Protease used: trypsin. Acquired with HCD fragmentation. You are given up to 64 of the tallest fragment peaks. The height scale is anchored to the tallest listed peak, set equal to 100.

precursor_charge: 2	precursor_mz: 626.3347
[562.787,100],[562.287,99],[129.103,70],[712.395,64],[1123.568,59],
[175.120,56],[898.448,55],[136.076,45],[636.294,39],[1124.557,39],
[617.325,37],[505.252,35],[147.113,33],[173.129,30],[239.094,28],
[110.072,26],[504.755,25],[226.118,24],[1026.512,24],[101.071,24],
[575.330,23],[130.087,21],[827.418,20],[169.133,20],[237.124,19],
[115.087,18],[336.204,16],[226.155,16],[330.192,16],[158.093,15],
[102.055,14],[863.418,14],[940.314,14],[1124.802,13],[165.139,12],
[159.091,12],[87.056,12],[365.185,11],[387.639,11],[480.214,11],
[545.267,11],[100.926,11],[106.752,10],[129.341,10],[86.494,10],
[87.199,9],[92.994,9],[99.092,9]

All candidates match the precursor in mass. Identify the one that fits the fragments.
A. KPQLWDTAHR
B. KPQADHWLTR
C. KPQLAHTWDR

Option B.

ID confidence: 99%
Interpreted peaks: imm. Q = 101.071, imm. H = 110.072, y1-NH3 = 158.093, imm. W = 159.091, y1 = 175.120, int(PQ) = 226.118, b2 = 226.155, b3-H2O = 336.204, y8-H2O^2+ = 504.755, y8-NH3^2+ = 505.252, y9^2+ = 562.287, y9^2+ isotope = 562.787, y4 = 575.330, precursor-H2O^2+ = 617.325, y5 = 712.395, y6 = 827.418, b7 = 863.418, y7 = 898.448, y8 = 1026.512, y9 = 1123.568